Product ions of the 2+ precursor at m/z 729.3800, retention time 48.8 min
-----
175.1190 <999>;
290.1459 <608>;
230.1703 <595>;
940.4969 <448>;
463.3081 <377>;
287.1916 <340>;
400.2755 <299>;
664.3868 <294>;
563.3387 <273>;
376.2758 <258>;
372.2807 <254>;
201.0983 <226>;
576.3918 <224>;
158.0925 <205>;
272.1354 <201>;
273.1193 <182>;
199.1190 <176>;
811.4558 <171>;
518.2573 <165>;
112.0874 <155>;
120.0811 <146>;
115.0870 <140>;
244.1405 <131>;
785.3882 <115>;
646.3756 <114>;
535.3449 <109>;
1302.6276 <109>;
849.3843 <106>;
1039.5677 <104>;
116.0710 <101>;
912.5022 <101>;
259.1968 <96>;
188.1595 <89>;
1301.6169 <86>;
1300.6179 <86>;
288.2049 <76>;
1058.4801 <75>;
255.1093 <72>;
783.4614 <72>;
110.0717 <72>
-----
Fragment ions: 175.1190 = y1 +R, 290.1459 = y2 +N[Deamidated], 518.2573 = y4 +VE, 1058.4801 = y8, 287.1916 = b1 +[TMT6plex]-G, 400.2755 = b2 +L, 563.3387 = b3 +Y, 664.3868 = b4 +T, 811.4558 = b5 +F, 940.4969 = b6 +E, 1039.5677 = b7 +V, 158.0925 = y1-NH3, 272.1354 = y2-H2O, 273.1193 = y2-NH3, 646.3756 = b4-H2O, 259.1968 = a1, 372.2807 = a2, 535.3449 = a3, 783.4614 = a5, 912.5022 = a6, 112.0874 = imm R-NH3, 120.0811 = imm F, 230.1703 = tag ion
Best hit: [TMT6plex]-GLYTFEVEN[Deamidated]R 0.99
Theoretical neutral mass: 1456.7401 Da; Bonds covered: 9 of 9; Neutral mass: 1456.745 Da; Order not fixed by the main ion series: none

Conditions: organism=Mus musculus. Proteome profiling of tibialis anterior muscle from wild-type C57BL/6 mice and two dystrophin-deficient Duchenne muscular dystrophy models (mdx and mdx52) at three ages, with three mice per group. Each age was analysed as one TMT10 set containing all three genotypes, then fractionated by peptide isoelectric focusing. Sample conditions: strain: C57BL/6 background; material: tibialis anterior muscle; health: mixed: healthy and Duchenne muscular dystrophy models; time: 16 weeks of age; multiplexed genotypes: wild type, mdx, mdx52 (3 mice each); fraction: IEF fraction 17. The enzyme used for digestion was trypsin. Fragmentation was carried out by HCD, with Q Exactive as the instrument.